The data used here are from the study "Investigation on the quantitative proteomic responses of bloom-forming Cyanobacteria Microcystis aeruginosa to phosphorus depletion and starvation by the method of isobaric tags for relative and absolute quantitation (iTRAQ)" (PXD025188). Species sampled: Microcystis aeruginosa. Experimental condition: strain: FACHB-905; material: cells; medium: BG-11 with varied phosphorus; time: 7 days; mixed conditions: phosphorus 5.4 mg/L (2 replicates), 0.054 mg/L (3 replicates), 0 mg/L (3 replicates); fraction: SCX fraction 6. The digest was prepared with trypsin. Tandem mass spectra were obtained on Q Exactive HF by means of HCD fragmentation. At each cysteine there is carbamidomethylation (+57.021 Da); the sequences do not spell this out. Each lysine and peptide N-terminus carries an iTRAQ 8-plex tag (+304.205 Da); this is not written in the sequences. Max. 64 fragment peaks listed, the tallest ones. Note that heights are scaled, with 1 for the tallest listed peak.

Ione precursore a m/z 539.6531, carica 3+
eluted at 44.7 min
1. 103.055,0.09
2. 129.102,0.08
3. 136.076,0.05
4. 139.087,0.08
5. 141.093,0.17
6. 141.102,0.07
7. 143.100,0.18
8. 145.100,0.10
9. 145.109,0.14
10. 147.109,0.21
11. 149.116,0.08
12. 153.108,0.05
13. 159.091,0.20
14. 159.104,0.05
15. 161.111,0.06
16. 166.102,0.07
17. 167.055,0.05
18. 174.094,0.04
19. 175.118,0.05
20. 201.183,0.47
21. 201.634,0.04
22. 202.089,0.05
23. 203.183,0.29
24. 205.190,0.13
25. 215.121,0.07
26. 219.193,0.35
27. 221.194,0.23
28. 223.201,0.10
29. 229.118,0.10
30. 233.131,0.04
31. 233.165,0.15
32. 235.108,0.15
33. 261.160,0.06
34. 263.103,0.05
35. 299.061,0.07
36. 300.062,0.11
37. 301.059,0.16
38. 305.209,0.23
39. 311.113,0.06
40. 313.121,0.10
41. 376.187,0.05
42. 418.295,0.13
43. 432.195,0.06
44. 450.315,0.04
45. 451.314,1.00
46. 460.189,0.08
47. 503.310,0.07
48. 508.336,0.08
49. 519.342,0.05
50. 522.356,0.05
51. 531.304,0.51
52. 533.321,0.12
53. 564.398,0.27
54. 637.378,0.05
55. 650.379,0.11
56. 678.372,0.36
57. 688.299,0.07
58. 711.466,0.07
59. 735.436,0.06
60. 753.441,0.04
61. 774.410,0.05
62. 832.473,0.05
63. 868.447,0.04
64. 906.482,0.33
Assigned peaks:
305.209 whole tag
376.187 int FLD
451.314 y(1)
503.310 a(2)
531.304 b(2)
564.398 y(2)
650.379 a(3)
678.372 b(3)
711.466 y(3)
906.482 b(5)
Potential peptides: {"PEFLDFLK": "confident"}
Mods: only the fixed ones
Elemental formula: C64[13C]14H121N15[15N]2O19
Share of listed intensity explained: 35%
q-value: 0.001
Protein's organism: Microcystis aeruginosa